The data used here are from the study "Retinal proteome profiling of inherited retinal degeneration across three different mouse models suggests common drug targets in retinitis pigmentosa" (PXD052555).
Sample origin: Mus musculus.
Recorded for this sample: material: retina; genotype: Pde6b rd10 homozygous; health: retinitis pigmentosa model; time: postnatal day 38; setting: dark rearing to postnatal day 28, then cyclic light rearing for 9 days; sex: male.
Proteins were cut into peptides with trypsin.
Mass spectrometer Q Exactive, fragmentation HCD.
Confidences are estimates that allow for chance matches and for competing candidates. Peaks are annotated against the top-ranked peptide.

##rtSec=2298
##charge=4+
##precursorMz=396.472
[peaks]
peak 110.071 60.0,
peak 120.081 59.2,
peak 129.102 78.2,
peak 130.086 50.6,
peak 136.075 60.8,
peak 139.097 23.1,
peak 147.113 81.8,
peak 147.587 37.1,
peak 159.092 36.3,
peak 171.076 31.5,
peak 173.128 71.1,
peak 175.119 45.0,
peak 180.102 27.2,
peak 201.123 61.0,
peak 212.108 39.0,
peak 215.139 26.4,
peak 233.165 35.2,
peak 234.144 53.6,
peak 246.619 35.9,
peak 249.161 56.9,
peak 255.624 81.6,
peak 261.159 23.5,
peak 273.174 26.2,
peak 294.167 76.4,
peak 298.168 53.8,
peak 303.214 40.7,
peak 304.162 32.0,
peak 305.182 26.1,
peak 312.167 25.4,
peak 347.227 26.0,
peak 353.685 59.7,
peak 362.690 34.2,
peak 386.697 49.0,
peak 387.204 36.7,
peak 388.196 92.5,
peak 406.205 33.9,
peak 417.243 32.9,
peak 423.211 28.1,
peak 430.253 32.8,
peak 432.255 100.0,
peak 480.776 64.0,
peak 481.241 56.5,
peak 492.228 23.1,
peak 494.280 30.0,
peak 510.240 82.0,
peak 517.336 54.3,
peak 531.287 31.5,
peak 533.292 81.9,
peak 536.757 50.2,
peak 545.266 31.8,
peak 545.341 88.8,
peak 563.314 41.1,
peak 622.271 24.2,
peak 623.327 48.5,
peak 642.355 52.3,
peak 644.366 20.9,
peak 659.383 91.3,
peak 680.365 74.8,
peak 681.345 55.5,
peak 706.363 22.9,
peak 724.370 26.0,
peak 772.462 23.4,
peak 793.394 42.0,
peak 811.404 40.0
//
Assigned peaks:
110.071,H immonium
129.102,y1-18
130.086,y1-17
147.113,y1
147.587,b2(2+)
173.128,int(SL-28)
201.123,int(SL)
212.108,b3(2+)
215.139,int(LT)
246.619,b4-18(2+)
255.624,b4(2+)
273.174,y4(2+)
294.167,b2
303.214,y2
312.167,b5(2+)
353.685,b6-18(2+)
362.690,b6(2+)
406.205,b7(2+)
423.211,b3
430.253,y7(2+)
432.255,y3
480.776,y8(2+)
492.228,b4-18
510.240,b4
545.341,y4
623.327,b5
642.355,y5-17
659.383,y5
706.363,b6-18
724.370,b6
772.462,y6
793.394,b7-18
811.404,b7
Suggested sequence: RHESLTSLNLERK
ID confidence: 99%
Modified residues: none | Molecular formula: C66H115N23O22 | Intensity explained: 55% | Bonds covered: 11 of 12 | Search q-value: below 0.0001 | Species: Mus musculus | Precursor neutral mass: 1581.859 Da